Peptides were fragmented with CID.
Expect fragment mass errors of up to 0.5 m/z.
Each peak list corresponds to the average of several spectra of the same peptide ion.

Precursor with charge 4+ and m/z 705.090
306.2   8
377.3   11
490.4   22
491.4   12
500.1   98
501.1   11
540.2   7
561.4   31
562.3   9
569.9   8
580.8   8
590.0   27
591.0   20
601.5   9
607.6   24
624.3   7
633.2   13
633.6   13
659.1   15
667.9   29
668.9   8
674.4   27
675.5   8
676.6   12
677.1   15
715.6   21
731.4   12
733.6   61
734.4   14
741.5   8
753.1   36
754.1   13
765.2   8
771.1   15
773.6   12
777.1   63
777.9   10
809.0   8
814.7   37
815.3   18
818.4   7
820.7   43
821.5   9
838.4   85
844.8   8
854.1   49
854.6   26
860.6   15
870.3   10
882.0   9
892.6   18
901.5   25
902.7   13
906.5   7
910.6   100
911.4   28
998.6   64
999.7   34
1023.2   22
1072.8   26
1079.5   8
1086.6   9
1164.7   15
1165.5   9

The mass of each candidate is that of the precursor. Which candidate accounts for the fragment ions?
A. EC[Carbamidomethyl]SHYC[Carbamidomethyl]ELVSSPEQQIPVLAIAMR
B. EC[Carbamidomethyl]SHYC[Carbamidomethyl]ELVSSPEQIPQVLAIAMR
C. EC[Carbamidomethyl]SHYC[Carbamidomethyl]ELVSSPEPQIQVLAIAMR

B, which is EC[Carbamidomethyl]SHYC[Carbamidomethyl]ELVSSPEQIPQVLAIAMR. Matches among the b and y ions: 21 for A, 25 for B and 23 for C.

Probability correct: 99%
Peak identities: 910.6 b15^2 | 500.1 y9^2 | 998.6 y9 | 777.1 y14^2 | 733.6 y13^2 | 854.1 b14^2 | 820.7 y15^2 | 814.7 y21^3 | 999.7 y9 isotope | 561.4 y5 | 674.4 y6 | 590.0 b9^2 | 1072.8 b18^2 | 901.5 y8 | 1023.2 b17^2 | 490.4 y4 | 1164.7 b20^2 | 633.2 b10^2 | 773.6 y7 | 377.3 y3 | 870.3 y16^2 | 562.3 y5 isotope | 1079.5 b8 | 306.2 y2 | 675.5 y6 isotope | 844.8 b14-H2O^2 | 624.3 b10-H2O^2 | 540.2 b8^2